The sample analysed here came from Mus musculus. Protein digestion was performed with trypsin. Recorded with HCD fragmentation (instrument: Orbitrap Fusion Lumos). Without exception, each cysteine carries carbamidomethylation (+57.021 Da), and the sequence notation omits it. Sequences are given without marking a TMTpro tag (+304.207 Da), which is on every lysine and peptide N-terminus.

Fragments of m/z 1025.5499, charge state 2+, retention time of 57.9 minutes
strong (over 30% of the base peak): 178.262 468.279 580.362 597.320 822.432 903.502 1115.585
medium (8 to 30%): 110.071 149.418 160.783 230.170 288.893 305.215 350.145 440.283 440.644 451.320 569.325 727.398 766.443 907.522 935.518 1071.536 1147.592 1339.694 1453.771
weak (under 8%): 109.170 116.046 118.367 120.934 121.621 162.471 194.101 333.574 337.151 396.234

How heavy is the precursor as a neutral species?
Neutral mass: 2049.085 Da; formula: (m/z − 1.00728) × 2.

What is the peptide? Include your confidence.
#1 YEPQLPDHWEK (almost certain)

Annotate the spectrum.
597.320 (b2); 822.432 (b4); 1115.585 (y6); 903.502 (y4); 580.362 (y2); 468.279 (b1); 766.443 (y3); 935.518 (b5); 451.320 (y1); 305.215 (whole tag); 569.325 (a2); 440.283 (a1); 907.522 (a5); 1453.771 (y9); 1147.592 (b7); 727.398 (y9++); 350.145 (int. PDH); 1339.694 (y8-NH3); 110.071 (H immonium)

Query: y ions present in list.
y1, y2, y3, y4, y6 and y9.

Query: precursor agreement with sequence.
We calculate m/z 1025.5481, so the error is +1.7 ppm.

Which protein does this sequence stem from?
Laminin subunit beta-1 (Lamb1, P02469), residues 616 to 626.

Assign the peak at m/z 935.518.
That's b5 at m/z 935.518, in other words the first 5 residues (YEPQL), charge 1+.